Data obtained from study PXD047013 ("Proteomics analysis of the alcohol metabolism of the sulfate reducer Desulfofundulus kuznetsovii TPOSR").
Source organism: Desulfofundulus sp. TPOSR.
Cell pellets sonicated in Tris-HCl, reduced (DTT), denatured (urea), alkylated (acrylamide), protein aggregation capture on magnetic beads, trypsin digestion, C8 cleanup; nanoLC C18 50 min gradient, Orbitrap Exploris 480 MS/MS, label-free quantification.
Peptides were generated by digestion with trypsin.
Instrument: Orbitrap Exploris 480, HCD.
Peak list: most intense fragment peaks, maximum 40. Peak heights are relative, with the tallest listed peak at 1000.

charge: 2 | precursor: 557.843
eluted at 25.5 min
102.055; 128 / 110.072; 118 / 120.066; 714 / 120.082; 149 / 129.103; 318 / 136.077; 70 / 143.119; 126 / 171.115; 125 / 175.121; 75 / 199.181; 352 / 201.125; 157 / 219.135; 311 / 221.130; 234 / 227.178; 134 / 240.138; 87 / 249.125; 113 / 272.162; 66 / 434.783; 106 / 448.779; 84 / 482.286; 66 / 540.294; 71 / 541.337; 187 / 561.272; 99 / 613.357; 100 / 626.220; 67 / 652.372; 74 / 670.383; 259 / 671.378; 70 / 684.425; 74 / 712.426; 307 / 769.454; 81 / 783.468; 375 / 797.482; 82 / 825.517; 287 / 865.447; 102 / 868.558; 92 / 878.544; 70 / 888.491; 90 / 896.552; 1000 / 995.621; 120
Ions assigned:
y1 +T 120.066
y2 +V 219.135
b2 +LI 227.178
b5 +EKE 613.357
b6 +V 712.426
b7 +L 825.517
b8 +A 896.552
b8^2 448.779
b9 +V 995.621
y1-H2O 102.055
y2-H2O 201.125
y3-H2O 272.162
b8-H2O 878.544
a2 199.181
a8 868.558
internal-AV-CO 143.119
internal-AV 171.115
Ranked matches:
1) LIEKEVLAVT (confident, 99%)
Modifications: none; Molecular formula: C51H91N11O16; Matched intensity: 58%; Neutral mass: 1113.671 Da; Termini: one end was not made by the enzyme; Stretches of unproven order: E3-E5